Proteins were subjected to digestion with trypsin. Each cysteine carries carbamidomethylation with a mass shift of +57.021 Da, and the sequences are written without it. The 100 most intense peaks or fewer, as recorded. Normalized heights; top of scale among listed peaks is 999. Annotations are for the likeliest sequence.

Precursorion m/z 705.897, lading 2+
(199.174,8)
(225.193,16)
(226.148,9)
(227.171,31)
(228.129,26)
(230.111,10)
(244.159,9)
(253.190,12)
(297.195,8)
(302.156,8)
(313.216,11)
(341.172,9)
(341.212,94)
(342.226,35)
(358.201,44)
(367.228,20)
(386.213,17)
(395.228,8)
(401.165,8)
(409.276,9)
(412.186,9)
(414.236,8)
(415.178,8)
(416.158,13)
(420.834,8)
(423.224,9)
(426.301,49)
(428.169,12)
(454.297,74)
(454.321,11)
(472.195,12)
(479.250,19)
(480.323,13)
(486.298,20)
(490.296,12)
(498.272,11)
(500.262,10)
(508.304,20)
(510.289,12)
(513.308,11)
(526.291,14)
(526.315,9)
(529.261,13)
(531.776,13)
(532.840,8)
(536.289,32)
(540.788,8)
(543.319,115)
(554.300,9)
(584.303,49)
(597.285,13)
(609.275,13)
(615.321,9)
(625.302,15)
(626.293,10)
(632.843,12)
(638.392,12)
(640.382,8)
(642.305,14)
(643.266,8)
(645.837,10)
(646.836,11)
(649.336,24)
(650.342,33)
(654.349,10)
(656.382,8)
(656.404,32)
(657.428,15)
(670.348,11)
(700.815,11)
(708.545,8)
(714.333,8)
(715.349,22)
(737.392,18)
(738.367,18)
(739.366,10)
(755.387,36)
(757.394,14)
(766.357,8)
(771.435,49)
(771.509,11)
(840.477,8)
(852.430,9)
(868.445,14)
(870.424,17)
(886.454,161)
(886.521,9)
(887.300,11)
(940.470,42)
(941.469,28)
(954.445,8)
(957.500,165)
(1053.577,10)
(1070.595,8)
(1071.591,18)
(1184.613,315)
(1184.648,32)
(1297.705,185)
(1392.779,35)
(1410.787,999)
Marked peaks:
- 244.159: y2
- 358.201: y3
- 486.298: y4
- 543.319: y5
- 656.404: y6
- 771.435: y7
- 386.213: y7++
- 886.454: y8
- 957.500: y9
- 479.250: y9++
- 1184.613: y11
- 1297.705: y12
- 227.171: b2
- 341.212: b3
- 454.297: b4
- 755.387: b7
- 1053.577: b10
- 632.843: b12++
- 526.291: y5-NH3
- 868.445: y8-H2O
- 940.470: y9-NH3
- 584.303: y11-NH3++
- 508.304: b5-NH3
- 738.367: b7-NH3
- 313.216: a3
- 426.301: a4
- 1410.787: parent
- 401.165: internal DDIG
- 415.178: internal LADD
- 739.366: b7-NH3 isotope
- 941.469: y9-NH3 isotope
Plausible peptides:
  LLNLADDIGKNPK, secure, 99%
Modified residues: none | Share of listed intensity explained: 75% | Precursor neutral mass: 1409.779 Da | Residues whose order the peaks leave open: none